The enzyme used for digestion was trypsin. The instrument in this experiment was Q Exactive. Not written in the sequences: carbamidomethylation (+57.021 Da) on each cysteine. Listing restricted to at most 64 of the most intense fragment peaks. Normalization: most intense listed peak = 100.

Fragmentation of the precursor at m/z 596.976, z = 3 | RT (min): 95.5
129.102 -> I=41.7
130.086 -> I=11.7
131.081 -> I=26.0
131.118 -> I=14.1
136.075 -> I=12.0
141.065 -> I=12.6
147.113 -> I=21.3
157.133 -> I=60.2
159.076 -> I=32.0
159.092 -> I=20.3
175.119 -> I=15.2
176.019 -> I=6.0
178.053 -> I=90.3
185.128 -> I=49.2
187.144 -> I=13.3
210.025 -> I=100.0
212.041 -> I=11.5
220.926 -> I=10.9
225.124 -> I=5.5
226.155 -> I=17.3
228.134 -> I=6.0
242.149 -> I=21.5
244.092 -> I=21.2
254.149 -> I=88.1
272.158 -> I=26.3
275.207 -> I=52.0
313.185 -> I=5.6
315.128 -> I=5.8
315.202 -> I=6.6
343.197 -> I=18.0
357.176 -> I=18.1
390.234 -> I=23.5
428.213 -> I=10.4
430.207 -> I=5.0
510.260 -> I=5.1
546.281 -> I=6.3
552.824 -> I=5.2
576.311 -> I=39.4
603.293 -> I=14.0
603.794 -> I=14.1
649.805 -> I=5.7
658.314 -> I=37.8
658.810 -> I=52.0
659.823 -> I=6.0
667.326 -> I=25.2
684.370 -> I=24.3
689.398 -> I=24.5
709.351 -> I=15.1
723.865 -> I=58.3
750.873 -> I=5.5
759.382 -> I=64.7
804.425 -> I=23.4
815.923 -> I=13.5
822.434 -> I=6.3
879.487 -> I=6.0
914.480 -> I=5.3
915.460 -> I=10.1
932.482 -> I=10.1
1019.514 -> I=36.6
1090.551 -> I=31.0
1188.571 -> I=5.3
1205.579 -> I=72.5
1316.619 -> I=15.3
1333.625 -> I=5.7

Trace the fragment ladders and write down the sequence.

Charge 3+ and m/z 596.976 put the neutral mass of the precursor at 1787.906 Da.

Take water plus a proton (19.018) as the start and read the y series from the C-terminus:
y1 147.113: +128.095 = K
y2 275.207: +128.094 = K
y3 390.234: +115.027 = D
y4 576.311: +186.077 = W
y5 689.398: +113.087 = L/I
y6 804.425: +115.027 = D
y7 932.482: +128.057 = Q
y8 1019.514: +87.032 = S
y9 1090.551: +71.037 = A
y10 1205.579: +115.028 = D
y11 1333.625: +128.046 = Q
Mass difference, last y ion to MH+: 455.29 = a stretch of undetermined residues

Beginning at a proton (1.007), read the b ions from the N-terminus:
b2 159.076: +158.069 = a gap that fits A + S, or G + T (order open)
b3 272.158: +113.082 = L/I
b4 343.197: +71.039 = A

b 343.197 plus y 1333.625 differs from the neutral mass plus two protons by 113.10 = L/I

That gives <158.069>LALQDASQDLWDKK; these steps do not settle the rest. Any L could be I.

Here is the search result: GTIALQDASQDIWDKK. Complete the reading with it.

The gap of 158.069 is GT, calculated 158.069.
Whole peptide: calculated 1787.905 Da, measured 1787.906.

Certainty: near certain
Fragment assignments:
147.113,y1
275.207,y2
390.234,y3
576.311,y4
689.398,y5
804.425,y6
932.482,y7
1019.514,y8
510.260,y8^2
1090.551,y9
1205.579,y10
603.293,y10^2
1333.625,y11
667.326,y11^2
723.865,y12^2
759.382,y13^2
815.923,y14^2
159.076,b2
272.158,b3
343.197,b4
129.102,y1-H2O
130.086,y1-NH3
914.480,y7-H2O
915.460,y7-NH3
1316.619,y11-NH3
658.314,y11-H2O^2
658.810,y11-NH3^2
750.873,y13-NH3^2
141.065,b2-H2O
254.149,b3-H2O
131.081,a2
315.202,a4
157.133,internal-IA-CO
185.128,internal-IA
242.149,internal-LQ
244.092,internal-QD
313.185,internal-ALQ
315.128,internal-QDA
357.176,internal-LQD
428.213,internal-ALQD
430.207,internal-WDK
159.092,imm W
603.794,y10^2 13C